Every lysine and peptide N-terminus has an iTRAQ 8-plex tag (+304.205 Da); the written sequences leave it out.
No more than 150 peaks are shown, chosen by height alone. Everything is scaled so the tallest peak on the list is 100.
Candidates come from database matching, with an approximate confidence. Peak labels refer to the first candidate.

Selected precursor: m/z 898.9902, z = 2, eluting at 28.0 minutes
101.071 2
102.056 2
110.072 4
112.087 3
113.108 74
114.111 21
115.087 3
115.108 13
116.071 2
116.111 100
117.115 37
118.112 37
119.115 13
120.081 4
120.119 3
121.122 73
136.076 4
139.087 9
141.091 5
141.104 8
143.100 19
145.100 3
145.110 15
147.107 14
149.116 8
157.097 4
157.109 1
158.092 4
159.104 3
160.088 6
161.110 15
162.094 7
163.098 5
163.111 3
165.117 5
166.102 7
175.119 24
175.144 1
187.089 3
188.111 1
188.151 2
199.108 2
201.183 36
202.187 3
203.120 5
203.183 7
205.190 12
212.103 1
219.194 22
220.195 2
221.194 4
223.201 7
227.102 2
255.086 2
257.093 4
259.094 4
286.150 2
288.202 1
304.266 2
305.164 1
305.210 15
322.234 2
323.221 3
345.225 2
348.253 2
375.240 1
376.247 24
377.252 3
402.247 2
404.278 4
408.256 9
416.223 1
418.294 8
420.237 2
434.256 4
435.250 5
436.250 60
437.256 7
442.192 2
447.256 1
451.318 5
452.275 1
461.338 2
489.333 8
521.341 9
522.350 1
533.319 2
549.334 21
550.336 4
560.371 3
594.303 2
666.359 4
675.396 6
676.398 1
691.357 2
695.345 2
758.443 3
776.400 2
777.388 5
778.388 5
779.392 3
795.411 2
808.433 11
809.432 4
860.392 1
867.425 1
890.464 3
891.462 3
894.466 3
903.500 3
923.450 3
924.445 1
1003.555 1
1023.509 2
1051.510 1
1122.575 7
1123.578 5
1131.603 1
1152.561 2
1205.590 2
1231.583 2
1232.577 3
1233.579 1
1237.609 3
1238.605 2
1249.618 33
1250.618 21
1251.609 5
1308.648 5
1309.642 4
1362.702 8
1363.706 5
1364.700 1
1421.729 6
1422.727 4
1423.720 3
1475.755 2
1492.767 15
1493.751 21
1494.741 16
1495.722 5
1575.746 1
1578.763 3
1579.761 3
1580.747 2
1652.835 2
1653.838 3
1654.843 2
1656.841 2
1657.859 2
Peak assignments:
175.12  y1
402.25  y3
666.36  y5
795.41  y6
894.47  y7
1023.51  y8
1122.58  y9
1237.61  y10
1308.65  y11
1421.73  y12
376.25  b1
489.33  b2
560.37  b3
675.40  b4
903.50  b6
1131.60  b8
157.11  y1-18
158.09  y1-17
286.15  y2-17
777.39  y6-18
778.39  y6-17
348.25  a1
461.34  a2
890.46  precursor-17(2+)
101.07  imm Q
102.06  imm E
112.09  imm R-17
136.08  imm Y
305.21  intact tag
113.11  tag reporter
114.11  tag reporter
115.11  tag reporter
116.11  tag reporter
117.12  tag reporter
118.11  tag reporter
119.12  tag reporter
120.12  tag reporter
121.12  tag reporter
377.25  b1 isotope
676.40  b4 isotope
779.39  y6-17 isotope
1123.58  y9 isotope
1238.61  y10 isotope
1309.64  y11 isotope
1422.73  y12 isotope
1423.72  y12 2nd isotope
Call: ALADVEVEYTVQR [99%]
Elemental formula: C72[13C]7H129N20[15N]O26; Theoretical neutral mass: 1795.9623 Da; Matched intensity: 47%; Bond coverage: 10 of 12; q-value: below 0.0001; From protein: Thimet oligopeptidase (A0A3Q1GJK7); Residues the ladder does not order: Y9-T10, V11-Q12

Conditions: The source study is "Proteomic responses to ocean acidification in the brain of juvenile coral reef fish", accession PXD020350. Organism(s): Acanthochromis polyacanthus. Conditions of this sample: material: whole brain; time: juvenile, 5 weeks old; extract: protein, tryptic peptides, SCX fractionated; mixed channels: control and elevated CO2 (short-term, long-term, inter-generational) for sensitive and tolerant parental phenotypes. Proteins were proteolysed with trypsin. Which instrument? Q Exactive HF.